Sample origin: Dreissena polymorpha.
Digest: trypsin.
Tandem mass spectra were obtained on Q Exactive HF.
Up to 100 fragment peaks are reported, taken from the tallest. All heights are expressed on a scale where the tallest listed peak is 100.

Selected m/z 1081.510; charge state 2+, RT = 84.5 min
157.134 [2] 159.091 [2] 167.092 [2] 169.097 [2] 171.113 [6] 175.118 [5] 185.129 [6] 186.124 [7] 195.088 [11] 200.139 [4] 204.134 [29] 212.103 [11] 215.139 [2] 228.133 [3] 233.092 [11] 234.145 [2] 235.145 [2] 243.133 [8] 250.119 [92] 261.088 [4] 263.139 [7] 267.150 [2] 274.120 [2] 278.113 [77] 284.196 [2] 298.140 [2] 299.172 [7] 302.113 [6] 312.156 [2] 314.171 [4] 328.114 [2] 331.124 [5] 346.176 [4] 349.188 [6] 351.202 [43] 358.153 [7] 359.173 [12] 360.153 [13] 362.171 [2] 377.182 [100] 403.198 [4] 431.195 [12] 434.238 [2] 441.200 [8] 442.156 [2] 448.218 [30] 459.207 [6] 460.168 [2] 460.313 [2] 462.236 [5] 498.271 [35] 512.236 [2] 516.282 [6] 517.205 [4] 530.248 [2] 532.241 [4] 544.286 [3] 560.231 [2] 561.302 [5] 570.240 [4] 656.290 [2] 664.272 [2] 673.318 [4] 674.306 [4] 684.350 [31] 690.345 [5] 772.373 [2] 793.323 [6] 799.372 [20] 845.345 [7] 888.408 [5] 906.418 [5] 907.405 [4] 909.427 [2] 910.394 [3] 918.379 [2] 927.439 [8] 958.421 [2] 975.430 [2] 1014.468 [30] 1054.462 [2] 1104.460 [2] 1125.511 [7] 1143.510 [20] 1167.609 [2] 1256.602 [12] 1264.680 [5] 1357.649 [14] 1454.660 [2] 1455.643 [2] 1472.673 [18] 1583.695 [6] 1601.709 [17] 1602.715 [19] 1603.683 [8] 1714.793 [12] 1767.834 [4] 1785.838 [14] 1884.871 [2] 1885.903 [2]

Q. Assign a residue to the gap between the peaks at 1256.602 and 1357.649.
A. Delta = 101.047; match: threonine (T) (residue mass 101.048).

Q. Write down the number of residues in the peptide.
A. It has 18 residues.

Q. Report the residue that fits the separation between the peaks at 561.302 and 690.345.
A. For a gap of 129.043, the match is glutamate (E), with residue mass 129.043.

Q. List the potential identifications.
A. NYVALEDTLESQDWFFGK 99%

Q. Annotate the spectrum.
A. {"b(3)": 377.182, "a(2)": 250.119, "b(2)": 278.113, "y(3)": 351.202, "y(4)": 498.271, "y(5)": 684.350, "y(8)": 1014.468, "b(4)": 448.218, "y(2)": 204.134, "y(9)": 1143.510, "y(6)": 799.372, "y(13) iso1": 1602.715, "y(12)": 1472.673, "y(13)": 1601.709, "y(11)": 1357.649, "y(15)": 1785.838, "b(3)-NH3": 360.153, "y(10)": 1256.602, "b(3)-H2O": 359.173, "y(14)": 1714.793, "b(4)-NH3": 431.195, "LE internal": 243.133, "y(7)": 927.439, "YV internal": 263.139, "y(2)-H2O": 186.124, "DW internal": 302.113, "VA internal": 171.113, "LEDT internal": 459.207, "AL internal": 185.129, "a(3)": 349.188, "y(13)-H2O": 1583.695, "b(8)-H2O": 888.408, "b(8)": 906.418, "b(6)": 690.345, "b(5)": 561.302, "SQD internal": 331.124, "ALE internal": 314.171, "y(15)-H2O": 1767.834, "b(6)-NH3": 673.318, "b(2)-NH3": 261.088, "SQDW internal": 517.205, "AL-CO internal": 157.134, "imm. W": 159.091, "VAL internal": 284.196, "y(12)-NH3": 1455.643, "y(12)-H2O": 1454.660, "YV-CO internal": 235.145, "DW-CO internal": 274.120, "y(7)-H2O": 909.427, "TL internal": 215.139, "ESQD internal": 460.168}

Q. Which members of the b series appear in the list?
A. b2, b3, b4, b5, b6 and b8.

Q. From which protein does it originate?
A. Tyrosine-protein kinase (DPMN_083913, A0A9D3Y9P6), residues 113 to 130.